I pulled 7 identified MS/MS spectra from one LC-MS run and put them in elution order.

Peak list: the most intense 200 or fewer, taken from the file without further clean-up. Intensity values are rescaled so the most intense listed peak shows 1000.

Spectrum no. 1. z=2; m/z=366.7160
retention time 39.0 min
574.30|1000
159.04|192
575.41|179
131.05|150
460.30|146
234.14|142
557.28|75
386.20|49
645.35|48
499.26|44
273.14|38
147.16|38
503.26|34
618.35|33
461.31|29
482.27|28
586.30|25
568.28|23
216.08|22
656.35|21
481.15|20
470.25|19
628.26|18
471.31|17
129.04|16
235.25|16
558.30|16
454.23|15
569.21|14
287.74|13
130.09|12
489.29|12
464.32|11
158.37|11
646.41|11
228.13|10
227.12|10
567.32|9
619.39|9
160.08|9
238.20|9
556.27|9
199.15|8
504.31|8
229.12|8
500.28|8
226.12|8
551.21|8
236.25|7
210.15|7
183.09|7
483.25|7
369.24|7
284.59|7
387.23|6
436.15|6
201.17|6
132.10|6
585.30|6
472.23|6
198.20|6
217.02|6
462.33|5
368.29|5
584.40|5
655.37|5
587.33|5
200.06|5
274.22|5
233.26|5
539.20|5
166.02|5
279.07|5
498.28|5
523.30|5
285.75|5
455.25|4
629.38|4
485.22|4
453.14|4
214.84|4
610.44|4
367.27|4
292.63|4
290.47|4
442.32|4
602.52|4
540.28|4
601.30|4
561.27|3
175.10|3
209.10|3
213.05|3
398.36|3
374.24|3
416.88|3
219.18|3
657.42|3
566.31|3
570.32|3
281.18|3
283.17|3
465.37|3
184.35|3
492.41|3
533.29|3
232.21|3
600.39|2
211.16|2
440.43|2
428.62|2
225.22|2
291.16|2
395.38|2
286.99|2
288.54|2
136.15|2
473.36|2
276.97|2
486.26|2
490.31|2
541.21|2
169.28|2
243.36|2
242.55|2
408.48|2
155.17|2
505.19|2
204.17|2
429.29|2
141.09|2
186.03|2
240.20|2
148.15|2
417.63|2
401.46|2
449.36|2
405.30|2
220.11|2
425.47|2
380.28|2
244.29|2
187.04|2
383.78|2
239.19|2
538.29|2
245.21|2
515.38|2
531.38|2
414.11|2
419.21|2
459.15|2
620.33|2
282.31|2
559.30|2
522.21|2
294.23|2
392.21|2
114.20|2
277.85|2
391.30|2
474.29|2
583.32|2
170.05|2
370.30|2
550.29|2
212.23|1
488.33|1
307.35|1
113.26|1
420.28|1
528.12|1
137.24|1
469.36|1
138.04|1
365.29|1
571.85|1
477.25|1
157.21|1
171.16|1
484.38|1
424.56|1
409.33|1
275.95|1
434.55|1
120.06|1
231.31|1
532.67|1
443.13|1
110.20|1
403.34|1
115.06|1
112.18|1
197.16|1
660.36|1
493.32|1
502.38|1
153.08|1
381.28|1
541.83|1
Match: SANLLSK (secure)
Annotation: y1 147.16; y2 234.14; y4 460.30; y5 574.30; y6 645.35; b2 159.04; b3 273.14; b4 386.20; b5 499.26; b6 586.30; y2-H2O 216.08; y5-NH3 557.28; b5-NH3 482.27; b6-H2O 568.28; a2 131.05; b4 isotope 387.23; y4 isotope 461.31; b5-NH3 isotope 483.25; b5 isotope 500.28; y5-NH3 isotope 558.30; y5 isotope 575.41; b6 isotope 587.33; y6 isotope 646.41

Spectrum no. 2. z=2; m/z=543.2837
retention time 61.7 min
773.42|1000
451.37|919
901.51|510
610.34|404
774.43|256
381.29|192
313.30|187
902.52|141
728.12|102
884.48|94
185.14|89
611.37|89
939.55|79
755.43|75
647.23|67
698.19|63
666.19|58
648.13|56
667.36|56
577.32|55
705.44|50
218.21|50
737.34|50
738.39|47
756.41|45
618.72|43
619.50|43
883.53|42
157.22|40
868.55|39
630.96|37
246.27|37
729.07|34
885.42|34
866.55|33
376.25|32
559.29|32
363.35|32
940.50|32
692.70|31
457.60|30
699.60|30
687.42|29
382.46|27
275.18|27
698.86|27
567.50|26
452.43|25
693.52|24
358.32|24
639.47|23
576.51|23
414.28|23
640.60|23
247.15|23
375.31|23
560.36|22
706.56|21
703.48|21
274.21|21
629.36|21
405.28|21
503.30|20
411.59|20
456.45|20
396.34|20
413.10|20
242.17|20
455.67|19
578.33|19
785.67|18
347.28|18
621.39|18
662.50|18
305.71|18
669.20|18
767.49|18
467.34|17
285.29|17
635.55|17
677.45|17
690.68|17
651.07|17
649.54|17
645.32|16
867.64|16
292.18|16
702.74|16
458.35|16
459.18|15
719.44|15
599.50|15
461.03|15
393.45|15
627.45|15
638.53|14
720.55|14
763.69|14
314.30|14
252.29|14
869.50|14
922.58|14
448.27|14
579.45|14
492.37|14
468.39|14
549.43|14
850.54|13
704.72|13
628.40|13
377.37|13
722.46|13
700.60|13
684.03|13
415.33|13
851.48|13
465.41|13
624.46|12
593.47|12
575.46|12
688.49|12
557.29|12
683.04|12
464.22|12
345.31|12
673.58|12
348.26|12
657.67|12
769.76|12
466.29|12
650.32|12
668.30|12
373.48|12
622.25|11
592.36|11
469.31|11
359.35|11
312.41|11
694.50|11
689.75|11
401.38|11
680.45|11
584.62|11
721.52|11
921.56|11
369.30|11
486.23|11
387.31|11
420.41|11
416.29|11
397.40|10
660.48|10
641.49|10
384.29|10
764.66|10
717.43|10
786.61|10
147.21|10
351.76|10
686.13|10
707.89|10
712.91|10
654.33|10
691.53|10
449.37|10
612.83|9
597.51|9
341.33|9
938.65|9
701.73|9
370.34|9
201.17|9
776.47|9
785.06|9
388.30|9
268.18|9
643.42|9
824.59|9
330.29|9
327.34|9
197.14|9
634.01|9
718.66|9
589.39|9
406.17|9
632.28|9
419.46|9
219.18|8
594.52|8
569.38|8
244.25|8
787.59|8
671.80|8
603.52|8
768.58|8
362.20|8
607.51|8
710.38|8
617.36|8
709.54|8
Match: ALQYTQYAK (secure)
Annotation: y2 218.21; y3 381.29; y5 610.34; y6 773.42; y7 901.51; y7++ 451.37; b2 185.14; b3 313.30; b5 577.32; b6 705.44; b7 868.55; b8 939.55; y3-H2O 363.35; y6-H2O 755.43; y7-H2O 883.53; y7-NH3 884.48; b5-H2O 559.29; b6-H2O 687.42; a2 157.22; y3 isotope 382.46; b5 isotope 578.33; y5 isotope 611.37; b6-H2O isotope 688.49; b6 isotope 706.56; y6 isotope 774.43; b7 isotope 869.50; y7-NH3 isotope 885.42; y7 isotope 902.52; b8 isotope 940.50

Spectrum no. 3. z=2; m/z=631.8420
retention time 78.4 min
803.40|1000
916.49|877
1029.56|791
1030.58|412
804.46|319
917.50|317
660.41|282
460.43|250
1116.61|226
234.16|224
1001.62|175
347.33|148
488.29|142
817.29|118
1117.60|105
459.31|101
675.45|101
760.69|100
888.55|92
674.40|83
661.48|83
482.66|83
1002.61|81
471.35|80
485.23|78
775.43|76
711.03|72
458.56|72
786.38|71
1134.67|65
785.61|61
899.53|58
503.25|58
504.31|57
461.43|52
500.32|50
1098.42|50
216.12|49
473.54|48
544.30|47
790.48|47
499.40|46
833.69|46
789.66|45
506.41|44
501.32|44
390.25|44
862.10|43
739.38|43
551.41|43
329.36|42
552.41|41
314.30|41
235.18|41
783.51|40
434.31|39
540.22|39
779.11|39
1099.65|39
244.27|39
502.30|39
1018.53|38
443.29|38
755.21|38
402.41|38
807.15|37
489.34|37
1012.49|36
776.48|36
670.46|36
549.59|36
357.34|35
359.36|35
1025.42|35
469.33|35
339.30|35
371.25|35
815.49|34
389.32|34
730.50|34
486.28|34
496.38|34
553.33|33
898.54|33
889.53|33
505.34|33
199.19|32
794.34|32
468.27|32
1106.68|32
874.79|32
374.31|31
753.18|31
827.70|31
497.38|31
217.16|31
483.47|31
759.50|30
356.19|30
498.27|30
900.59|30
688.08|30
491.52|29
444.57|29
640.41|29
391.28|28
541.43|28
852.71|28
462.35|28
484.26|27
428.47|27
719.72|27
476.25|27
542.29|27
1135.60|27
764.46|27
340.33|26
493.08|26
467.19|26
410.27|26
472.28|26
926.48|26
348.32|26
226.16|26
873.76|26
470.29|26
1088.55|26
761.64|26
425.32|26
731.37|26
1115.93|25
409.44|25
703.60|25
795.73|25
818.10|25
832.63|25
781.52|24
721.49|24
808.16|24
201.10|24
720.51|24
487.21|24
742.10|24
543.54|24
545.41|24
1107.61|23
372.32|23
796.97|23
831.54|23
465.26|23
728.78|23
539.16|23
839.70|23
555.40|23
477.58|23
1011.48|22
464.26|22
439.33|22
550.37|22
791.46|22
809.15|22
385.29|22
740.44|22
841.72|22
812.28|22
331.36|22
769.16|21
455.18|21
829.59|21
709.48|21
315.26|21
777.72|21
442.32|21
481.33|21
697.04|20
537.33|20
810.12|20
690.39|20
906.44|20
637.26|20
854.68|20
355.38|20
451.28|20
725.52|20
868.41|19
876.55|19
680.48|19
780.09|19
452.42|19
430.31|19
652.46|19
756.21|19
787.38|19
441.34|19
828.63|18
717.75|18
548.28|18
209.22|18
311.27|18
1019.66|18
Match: RSLMDAEIISK (secure)
Annotation: y2 234.16; y3 347.33; y4 460.43; y6 660.41; b3 357.34; b4 488.29; b6 674.40; b7 803.40; b8 916.49; b9 1029.56; b10 1116.61; b2-H2O 226.16; b4-NH3 471.35; b7-NH3 786.38; y8-H2O or a8 888.55; a9 or y9-H2O 1001.62; y4 isotope 461.43; b4-NH3 isotope 472.28; b4 isotope 489.34; y6 isotope 661.48; b7-NH3 isotope 787.38; b7 isotope 804.46; b8 isotope 917.50; b9 isotope 1030.58; b10 isotope 1117.60

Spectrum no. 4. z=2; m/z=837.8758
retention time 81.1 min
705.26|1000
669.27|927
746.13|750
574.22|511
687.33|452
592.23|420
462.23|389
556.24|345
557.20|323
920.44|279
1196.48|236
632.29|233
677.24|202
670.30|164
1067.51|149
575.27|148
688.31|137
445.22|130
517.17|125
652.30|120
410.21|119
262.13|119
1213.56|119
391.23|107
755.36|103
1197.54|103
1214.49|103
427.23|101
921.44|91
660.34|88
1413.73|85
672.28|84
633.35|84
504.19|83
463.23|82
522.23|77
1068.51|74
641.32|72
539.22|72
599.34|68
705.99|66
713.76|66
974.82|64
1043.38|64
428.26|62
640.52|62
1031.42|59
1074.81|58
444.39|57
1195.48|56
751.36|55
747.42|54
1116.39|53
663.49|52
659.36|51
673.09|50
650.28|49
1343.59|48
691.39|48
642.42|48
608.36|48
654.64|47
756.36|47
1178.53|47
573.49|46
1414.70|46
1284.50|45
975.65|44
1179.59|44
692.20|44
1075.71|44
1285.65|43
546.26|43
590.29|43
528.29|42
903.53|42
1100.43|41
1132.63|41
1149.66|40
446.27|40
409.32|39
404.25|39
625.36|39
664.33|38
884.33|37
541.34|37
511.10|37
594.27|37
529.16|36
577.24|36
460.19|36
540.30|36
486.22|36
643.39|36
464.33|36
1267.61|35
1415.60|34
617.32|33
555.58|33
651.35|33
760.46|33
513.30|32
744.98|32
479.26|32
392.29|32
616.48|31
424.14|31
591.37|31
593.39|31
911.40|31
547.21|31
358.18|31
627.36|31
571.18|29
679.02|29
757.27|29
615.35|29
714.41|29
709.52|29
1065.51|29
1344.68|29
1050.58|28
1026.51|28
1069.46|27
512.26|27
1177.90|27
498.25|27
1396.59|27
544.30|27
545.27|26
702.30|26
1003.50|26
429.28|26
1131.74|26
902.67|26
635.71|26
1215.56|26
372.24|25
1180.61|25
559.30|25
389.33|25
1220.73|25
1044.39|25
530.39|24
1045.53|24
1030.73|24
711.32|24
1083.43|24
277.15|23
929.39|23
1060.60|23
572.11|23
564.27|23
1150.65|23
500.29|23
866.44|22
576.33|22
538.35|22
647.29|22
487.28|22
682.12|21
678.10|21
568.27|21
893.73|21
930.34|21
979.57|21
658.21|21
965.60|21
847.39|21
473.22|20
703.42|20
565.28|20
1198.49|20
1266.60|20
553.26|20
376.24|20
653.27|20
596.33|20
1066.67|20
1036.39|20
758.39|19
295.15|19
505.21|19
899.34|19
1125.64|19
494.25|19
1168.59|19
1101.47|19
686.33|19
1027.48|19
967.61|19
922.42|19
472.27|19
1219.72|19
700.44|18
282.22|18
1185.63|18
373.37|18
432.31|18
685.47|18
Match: ALFM(ox)EM(ox)SSNGIAESR (secure)
Annotation: y2 262.13; y3 391.23; y4 462.23; y5 575.27; y6 632.29; y9 920.44; y10 1067.51; y11 1196.48; y12 1343.59; y12++ 672.28; b4 479.26; b5 608.36; b6 755.36; b8 929.39; b9 1043.38; b10 1100.43; b11 1213.56; b12 1284.50; b13 1413.73; y4-NH3 445.22; y6-NH3 615.35; y11-H2O 1178.53; b5-H2O 590.29; b8-H2O 911.40; b10-NH3 1083.43; b11-H2O 1195.48; b13-NH3 1396.59; y13++ or y7 746.13; y3 isotope 392.29; y4-NH3 isotope 446.27; y4 isotope 463.23; y5 isotope 576.33; y6 isotope 633.35; b6 isotope 756.36; y9 isotope 921.44; b9 isotope 1044.39; y10 isotope 1068.51; b10 isotope 1101.47; y11 isotope 1197.54; b11 isotope 1214.49; b12 isotope 1285.65; y12 isotope 1344.68; b13 isotope 1414.70

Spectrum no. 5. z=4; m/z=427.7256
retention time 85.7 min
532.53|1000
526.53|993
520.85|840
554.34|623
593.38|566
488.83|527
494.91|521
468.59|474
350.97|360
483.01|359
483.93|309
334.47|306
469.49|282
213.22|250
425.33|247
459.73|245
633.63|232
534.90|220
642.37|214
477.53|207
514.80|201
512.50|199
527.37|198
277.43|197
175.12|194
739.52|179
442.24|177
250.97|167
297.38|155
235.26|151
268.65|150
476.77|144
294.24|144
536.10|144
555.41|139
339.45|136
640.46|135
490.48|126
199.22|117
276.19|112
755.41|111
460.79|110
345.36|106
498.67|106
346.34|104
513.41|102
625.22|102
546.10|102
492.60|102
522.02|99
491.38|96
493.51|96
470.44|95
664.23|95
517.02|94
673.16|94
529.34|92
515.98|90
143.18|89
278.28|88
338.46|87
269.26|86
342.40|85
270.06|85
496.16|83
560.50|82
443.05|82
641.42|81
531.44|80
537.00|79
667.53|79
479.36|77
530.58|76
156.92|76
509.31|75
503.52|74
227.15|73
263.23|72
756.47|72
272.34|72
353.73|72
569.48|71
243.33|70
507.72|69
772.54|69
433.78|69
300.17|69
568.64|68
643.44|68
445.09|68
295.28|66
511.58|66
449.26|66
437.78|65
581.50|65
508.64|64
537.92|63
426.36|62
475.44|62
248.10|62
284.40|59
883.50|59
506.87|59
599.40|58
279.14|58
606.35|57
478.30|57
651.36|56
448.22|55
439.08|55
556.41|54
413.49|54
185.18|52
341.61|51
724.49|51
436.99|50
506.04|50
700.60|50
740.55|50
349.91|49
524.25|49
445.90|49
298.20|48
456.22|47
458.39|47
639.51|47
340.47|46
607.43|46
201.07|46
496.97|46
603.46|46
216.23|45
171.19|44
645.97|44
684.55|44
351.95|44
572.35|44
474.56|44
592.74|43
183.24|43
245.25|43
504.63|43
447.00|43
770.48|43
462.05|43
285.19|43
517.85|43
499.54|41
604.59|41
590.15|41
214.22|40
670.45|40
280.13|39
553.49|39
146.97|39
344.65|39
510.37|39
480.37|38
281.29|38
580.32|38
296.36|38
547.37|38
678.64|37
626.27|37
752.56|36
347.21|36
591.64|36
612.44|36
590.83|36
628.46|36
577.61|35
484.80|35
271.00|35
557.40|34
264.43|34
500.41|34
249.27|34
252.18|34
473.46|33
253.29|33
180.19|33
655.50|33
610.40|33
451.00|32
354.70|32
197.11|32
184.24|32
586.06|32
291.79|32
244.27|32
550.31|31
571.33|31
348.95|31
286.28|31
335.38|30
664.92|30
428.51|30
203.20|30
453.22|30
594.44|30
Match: ILHFEDQTGLEIHR (secure)
Annotation: y1 175.12; y3 425.33; y4 554.34; y5++ 334.47; y8++ 477.53; y9++ 534.90; y11++ 673.16; y12+++ 494.91; y13+++ 532.53; b5 640.46; b6 755.41; b7 883.50; b7++ 442.24; b11++ 642.37; a2 199.22; y3 isotope 426.36; y4 isotope 555.41

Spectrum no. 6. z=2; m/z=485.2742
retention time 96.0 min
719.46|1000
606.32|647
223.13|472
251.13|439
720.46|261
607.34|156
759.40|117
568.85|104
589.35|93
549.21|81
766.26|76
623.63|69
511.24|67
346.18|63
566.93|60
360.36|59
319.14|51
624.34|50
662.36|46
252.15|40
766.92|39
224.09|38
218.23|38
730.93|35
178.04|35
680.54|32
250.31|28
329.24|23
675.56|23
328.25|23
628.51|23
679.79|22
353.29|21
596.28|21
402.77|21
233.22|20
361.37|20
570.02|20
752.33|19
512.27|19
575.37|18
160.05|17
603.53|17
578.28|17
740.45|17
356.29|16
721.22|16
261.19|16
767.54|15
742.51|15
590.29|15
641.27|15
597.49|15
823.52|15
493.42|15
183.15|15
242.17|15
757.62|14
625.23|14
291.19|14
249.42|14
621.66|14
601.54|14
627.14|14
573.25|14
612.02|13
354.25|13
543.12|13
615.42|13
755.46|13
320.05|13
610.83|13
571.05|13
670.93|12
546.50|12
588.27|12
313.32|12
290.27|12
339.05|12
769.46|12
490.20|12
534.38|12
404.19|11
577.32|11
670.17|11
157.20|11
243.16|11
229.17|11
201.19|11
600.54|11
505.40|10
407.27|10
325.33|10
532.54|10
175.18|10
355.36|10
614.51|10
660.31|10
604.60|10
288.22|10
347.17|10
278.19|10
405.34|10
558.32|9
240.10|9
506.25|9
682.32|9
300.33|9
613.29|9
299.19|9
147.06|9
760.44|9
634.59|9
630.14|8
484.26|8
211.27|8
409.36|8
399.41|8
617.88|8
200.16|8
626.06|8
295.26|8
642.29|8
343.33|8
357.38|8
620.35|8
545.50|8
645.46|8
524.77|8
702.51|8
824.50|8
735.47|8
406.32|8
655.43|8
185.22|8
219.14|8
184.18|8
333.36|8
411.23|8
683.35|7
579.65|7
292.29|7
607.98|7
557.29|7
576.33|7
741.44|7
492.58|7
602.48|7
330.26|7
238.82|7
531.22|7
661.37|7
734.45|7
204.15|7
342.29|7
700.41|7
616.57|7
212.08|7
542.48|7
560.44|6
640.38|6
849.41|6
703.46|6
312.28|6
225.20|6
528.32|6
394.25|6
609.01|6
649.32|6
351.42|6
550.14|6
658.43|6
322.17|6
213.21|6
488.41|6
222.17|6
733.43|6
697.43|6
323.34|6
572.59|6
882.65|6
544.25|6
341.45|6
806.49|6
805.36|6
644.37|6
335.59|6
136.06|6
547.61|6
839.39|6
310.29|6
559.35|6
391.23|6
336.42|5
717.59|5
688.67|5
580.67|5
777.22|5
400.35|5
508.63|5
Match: SYLFLQAK (secure)
Annotation: y2 218.23; y5 606.32; y6 719.46; y6++ 360.36; b2 251.13; b4 511.24; b5 624.34; y3-H2O 328.25; y3-NH3 329.24; y5-NH3 589.35; b2-H2O 233.22; a2 223.13; b4 isotope 512.27; y5-NH3 isotope 590.29; y5 isotope 607.34; b5 isotope 625.23; y6 isotope 720.46

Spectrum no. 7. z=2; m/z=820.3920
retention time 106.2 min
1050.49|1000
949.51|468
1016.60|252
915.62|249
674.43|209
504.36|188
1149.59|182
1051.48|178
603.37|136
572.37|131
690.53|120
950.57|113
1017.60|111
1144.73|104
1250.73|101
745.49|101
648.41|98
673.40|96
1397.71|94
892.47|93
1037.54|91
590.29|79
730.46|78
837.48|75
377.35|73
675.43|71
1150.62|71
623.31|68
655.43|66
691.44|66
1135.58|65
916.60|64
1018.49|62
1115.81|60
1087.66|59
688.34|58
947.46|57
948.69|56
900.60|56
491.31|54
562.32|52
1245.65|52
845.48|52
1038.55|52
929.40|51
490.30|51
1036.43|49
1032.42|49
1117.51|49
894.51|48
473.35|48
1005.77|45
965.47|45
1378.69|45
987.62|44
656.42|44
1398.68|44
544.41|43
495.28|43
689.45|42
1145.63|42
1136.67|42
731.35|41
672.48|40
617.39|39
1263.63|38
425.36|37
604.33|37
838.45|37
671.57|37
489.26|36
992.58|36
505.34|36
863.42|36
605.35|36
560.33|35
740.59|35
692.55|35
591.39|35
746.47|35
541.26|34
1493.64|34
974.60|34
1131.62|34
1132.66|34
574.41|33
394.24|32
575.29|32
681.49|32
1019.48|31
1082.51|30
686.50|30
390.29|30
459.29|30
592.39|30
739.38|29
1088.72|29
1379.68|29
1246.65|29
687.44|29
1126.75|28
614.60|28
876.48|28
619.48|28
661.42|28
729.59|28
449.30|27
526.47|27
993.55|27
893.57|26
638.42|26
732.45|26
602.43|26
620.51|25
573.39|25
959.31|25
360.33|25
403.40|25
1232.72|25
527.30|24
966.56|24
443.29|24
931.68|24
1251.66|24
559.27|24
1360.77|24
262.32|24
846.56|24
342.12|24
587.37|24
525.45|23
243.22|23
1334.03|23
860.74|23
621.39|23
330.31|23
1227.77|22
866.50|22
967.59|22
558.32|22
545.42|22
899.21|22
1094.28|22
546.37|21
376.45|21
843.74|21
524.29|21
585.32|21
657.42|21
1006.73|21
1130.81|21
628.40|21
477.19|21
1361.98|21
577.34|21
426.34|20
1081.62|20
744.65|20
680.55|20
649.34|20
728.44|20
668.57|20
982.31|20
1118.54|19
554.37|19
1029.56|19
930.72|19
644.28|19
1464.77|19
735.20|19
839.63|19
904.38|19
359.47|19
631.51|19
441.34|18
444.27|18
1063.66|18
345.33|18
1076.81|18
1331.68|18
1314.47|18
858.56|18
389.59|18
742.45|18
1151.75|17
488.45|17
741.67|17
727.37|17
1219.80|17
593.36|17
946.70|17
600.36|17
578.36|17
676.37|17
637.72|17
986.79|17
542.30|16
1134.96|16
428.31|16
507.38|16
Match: LEFTVTGDEGTIDDK (secure)
Annotation: y4 490.30; y5 591.39; y6 648.41; y8 892.47; y9 949.51; y10 1050.49; y11 1149.59; y12 1250.73; y13 1397.71; b2 243.22; b3 390.29; b4 491.31; b5 590.29; b8 863.42; b9 992.58; b12 1263.63; b13 1378.69; b14 1493.64; y11-H2O 1131.62; y13-H2O++ 690.53; b5-H2O 572.37; b6-H2O 673.40; b6-NH3 674.43; b7-H2O 730.46; b8-H2O 845.48; b12-H2O 1245.65; y6 isotope 649.34; b6-NH3 isotope 675.43; b7-H2O isotope 731.35; b8-H2O isotope 846.56; y8 isotope 893.57; y9 isotope 950.57; b9 isotope 993.55; y10 isotope 1051.48; b12-H2O isotope 1246.65; y12 isotope 1251.66; y13 isotope 1398.68

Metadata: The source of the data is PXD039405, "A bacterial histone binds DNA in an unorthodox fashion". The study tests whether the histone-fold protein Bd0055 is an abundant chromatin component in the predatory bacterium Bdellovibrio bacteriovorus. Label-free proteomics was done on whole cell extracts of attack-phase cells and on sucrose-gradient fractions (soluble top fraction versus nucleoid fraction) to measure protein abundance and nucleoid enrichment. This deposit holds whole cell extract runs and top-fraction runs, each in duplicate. Conditions of this sample: organism: Bdellovibrio bacteriovorus; material: cells; extract: sucrose gradient top fraction (soluble cytosolic proteins); method: LTQ Orbitrap Velos, CID, 120 min stepped gradient. The digestion used trypsin. For these spectra the fragmentation method was CID. Fragment masses are of low resolution, good to about 0.5 m/z.